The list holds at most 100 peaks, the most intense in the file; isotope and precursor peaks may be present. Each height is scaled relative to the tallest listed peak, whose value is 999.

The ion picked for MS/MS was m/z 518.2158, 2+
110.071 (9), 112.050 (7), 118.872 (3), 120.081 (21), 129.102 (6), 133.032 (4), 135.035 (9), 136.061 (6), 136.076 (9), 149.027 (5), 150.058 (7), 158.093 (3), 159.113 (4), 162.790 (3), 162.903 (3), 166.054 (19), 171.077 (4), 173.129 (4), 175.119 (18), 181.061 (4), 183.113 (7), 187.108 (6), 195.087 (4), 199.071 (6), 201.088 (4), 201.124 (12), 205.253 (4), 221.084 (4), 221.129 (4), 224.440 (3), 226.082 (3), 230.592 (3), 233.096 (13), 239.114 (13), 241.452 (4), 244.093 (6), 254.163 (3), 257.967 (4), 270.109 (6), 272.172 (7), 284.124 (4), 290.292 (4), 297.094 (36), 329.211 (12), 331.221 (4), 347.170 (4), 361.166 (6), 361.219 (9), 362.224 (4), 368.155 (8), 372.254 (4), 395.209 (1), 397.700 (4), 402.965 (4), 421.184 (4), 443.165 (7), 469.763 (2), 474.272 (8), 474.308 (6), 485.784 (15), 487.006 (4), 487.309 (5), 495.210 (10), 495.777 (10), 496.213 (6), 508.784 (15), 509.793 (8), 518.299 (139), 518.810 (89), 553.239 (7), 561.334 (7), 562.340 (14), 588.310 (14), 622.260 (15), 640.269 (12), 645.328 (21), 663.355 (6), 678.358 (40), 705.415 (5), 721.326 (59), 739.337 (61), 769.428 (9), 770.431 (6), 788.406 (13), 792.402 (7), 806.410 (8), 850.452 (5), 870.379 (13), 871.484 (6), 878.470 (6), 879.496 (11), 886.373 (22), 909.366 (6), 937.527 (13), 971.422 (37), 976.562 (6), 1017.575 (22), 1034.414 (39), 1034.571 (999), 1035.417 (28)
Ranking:
* THEQGSVMM(+15.99): 80%
* THEQGSVM(+15.99)M: 10%
Positional isomers that this scan does not fully resolve.
Observed mass: 1034.417 Da
Identified fragments, taking the likeliest candidate:
ion	m/z
y1	166.054
y2	297.094
b2	239.114
b3	368.155
b5	553.239
b6	640.269
b7	739.337
b8	870.379
y2-CH4SO	233.096
b6-H2O	622.260
b7-H2O	721.326
b7-H2O^2	361.166
prec	1035.417
imm. H	110.071

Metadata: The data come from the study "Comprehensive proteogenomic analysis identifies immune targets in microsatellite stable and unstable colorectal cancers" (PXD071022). The sample was taken from Homo sapiens. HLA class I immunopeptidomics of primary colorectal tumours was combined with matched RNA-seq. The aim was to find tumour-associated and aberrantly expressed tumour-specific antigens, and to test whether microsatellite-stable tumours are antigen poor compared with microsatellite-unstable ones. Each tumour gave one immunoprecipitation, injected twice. The sample: material: primary tumor tissue (colon); clinical group: colorectal adenocarcinoma; extract: HLA class I peptides (W6/32 immunoprecipitation). The peptides went into the measurement without being digested by a protease. The instrument in this experiment was Orbitrap Ascend.